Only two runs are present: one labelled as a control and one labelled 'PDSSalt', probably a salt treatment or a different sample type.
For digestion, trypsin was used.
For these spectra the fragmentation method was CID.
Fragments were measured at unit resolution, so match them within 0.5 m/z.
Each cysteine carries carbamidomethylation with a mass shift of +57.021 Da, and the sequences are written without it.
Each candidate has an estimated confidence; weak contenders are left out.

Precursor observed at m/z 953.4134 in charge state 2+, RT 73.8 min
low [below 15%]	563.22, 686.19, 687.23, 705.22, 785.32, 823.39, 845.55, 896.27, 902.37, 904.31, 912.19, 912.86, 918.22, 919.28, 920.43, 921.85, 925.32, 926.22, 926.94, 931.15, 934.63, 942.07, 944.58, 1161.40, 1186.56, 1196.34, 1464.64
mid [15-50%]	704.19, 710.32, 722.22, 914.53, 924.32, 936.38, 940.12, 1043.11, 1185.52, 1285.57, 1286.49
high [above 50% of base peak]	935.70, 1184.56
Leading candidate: EFDNDTPYTIM(ox)FGPDK (0.90)
Chemical formula: C85H120N18O30S | Mass error: -0.8 ppm | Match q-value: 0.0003 | Precursor neutral mass: 1904.812 Da
Peak identities: 563.22 is y5 | 704.19 is b6-H2O | 710.32 is y6 | 722.22 is b6 | 823.39 is y7 | 924.32 is y8 | 925.32 is y8 isotope | 944.58 is precursor-H2O^2+ | 1184.56 is y10 | 1185.52 is y10 isotope | 1196.34 is b10 | 1285.57 is y11 | 1286.49 is y11 isotope